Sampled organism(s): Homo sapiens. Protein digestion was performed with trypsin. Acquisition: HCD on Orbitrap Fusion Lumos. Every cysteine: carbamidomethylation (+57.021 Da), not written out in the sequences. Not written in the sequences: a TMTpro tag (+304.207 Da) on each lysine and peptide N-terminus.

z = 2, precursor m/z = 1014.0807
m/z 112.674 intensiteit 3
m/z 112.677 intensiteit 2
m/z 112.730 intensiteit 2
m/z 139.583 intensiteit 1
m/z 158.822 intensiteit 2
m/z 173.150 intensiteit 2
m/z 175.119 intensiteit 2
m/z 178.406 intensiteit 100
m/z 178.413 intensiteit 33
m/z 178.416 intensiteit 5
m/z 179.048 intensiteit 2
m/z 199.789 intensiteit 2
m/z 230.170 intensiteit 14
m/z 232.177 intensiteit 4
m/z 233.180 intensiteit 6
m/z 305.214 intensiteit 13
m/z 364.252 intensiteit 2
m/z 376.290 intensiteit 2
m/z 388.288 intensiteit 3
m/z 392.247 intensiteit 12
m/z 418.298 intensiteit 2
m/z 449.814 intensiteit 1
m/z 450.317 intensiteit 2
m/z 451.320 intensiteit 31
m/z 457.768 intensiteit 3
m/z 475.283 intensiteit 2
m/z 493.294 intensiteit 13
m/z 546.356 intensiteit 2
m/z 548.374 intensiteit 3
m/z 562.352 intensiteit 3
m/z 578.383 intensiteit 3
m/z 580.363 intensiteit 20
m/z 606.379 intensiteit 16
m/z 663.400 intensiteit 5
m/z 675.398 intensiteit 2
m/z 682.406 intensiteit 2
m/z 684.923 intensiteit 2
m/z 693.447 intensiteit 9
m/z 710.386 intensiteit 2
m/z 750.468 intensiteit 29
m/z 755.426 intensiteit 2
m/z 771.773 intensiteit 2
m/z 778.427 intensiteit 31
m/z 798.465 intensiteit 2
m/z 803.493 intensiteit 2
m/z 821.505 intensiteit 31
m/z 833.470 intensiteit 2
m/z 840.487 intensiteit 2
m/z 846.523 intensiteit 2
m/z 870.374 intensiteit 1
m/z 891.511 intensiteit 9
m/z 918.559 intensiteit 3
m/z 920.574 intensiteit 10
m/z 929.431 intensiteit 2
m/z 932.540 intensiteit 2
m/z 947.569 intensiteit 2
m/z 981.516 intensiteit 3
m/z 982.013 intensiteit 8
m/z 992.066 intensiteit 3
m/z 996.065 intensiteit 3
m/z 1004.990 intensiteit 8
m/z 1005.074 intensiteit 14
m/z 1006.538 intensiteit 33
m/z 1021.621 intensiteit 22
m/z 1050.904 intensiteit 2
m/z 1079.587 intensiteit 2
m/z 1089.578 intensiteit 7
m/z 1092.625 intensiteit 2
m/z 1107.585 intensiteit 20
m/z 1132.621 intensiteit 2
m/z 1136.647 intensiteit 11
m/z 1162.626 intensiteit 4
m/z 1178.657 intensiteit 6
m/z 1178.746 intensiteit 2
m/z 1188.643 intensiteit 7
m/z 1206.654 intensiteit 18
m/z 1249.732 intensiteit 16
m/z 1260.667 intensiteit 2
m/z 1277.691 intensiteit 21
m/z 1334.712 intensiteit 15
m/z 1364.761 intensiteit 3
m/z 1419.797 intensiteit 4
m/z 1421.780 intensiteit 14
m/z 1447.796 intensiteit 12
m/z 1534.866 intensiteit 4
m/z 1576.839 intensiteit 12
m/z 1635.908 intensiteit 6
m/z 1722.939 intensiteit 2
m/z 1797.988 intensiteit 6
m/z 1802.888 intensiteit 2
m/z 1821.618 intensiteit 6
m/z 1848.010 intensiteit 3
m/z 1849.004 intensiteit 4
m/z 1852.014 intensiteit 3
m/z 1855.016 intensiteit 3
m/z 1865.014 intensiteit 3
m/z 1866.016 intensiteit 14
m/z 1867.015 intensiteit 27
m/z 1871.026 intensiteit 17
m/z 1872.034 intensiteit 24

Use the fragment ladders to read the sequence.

The precursor ion at m/z 1014.0807 carries charge 2+, so its neutral mass is 2026.147 Da.

y fragments, read from the C-terminus, starting with one water and one proton (19.018):
y1 451.320: +432.302 = K(+304.21)
y2 580.363: +129.043 = E
y3 693.447: +113.084 = L/I
y4 750.468: +57.021 = G
y5 821.505: +71.037 = A
y6 920.574: +99.069 = V
y7 1021.621: +101.047 = T
y8 1136.647: +115.026 = D
y9 1249.732: +113.085 = L/I
y10 1364.761: +115.029 = D
y11 1421.780: +57.019 = G
y12 1534.866: +113.086 = L/I
y13 1635.908: +101.042 = T
Last y -> MH+ (whole peptide): 391.25 = S with the terminal +304.21

With a proton (1.007) as the starting point, the b ladder from the N-terminus reads:
b1 392.247: +391.240 = S with the terminal +304.21
b2 493.294: +101.047 = T
b3 606.379: +113.085 = L/I
b4 663.400: +57.021 = G
b5 778.427: +115.027 = D
b6 891.511: +113.084 = L/I
b7 1006.538: +115.027 = D
b8 1107.585: +101.047 = T
b9 1206.654: +99.069 = V
b10 1277.691: +71.037 = A
b11 1334.712: +57.021 = G
b12 1447.796: +113.084 = L/I
b13 1576.839: +129.043 = E
MH+ less water exceeds the last b ion by 432.30, corresponding to K(+304.21)

Spectrum assigned to STLGDLDTVAGLEK (calc. 2026.144 Da). Note that the steps do not separate L from I.

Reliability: confident
Peak annotations: cleaved tag 305.21, a(1) 364.25, b(1) 392.25, y(1) 451.32, b(2)-H2O 475.28, b(2) 493.29, y(2)-H2O 562.35, a(3) 578.38, y(2) 580.36, b(3) 606.38, b(4) 663.40, y(3) 693.45, y(4) 750.47, b(5) 778.43, y(5)-H2O 803.49, y(5) 821.51, b(6) 891.51, y(6) 920.57, precursor-H2O++ 1005.07, b(7) 1006.54, y(7) 1021.62, a(8) 1079.59, b(8)-H2O 1089.58, b(8) 1107.59, y(8) 1136.65, a(9) 1178.66, b(9)-H2O 1188.64, b(9) 1206.65, y(9) 1249.73, b(10) 1277.69, b(11) 1334.71, y(10) 1364.76, a(12) 1419.80, y(11) 1421.78, b(12) 1447.80, y(12) 1534.87, b(13) 1576.84, y(13) 1635.91